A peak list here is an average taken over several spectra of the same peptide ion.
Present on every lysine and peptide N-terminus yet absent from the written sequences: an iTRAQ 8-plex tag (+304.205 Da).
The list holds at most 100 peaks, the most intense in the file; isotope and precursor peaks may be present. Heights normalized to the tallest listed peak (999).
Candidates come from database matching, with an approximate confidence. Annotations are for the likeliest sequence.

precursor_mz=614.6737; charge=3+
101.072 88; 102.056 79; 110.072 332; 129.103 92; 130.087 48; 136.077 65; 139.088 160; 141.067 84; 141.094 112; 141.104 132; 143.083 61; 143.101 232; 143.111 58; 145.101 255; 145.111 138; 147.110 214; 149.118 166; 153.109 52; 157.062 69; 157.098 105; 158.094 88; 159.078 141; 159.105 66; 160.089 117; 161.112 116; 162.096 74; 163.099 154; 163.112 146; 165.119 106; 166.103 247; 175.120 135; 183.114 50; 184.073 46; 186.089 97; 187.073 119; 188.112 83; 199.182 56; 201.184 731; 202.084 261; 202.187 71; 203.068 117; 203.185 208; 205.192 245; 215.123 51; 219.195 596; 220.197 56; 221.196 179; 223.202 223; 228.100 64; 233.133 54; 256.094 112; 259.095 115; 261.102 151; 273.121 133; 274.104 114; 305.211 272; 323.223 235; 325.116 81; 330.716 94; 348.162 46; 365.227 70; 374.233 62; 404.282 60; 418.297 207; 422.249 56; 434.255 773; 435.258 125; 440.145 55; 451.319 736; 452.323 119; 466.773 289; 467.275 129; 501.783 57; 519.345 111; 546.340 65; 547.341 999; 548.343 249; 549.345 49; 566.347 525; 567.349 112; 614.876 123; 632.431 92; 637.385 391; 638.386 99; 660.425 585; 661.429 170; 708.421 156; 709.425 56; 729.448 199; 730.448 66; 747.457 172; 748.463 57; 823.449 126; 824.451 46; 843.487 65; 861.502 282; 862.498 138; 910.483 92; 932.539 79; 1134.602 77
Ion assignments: 451.32 y1, 566.35 y2, 637.39 y3, 708.42 y4, 823.45 y5, 910.48 y6, 434.26 b1, 547.34 b2, 660.43 b3, 747.46 b4, 861.50 b5, 932.54 b6, 1134.60 b8, 548.34 y2-H2O, 729.45 b4-H2O, 843.49 b5-H2O, 519.35 a2, 632.43 a3, 256.09 internal ASD-H2O, 273.12 internal SNA, 274.10 internal ASD, 102.06 imm E, 305.21 whole tag, 435.26 b1 isotope, 452.32 y1 isotope, 549.35 y2-H2O isotope, 567.35 y2 isotope, 638.39 y3 isotope, 661.43 b3 isotope, 709.43 y4 isotope, 730.45 b4-H2O isotope, 748.46 b4 isotope, 824.45 y5 isotope, 862.50 b5 isotope
Likeliest peptide: ELISNASDAADK, 99%
PTMs: only the fixed ones
Calculated mass: 1840.9992 Da
Intensity explained: 45%
Protein match: Chaperone protein HtpG (htpG, P0A6Z3)
Residues: 34-45
Order not fixed by the main ion series: none

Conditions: The specimen is from Escherichia coli. Precursors were fragmented using HCD.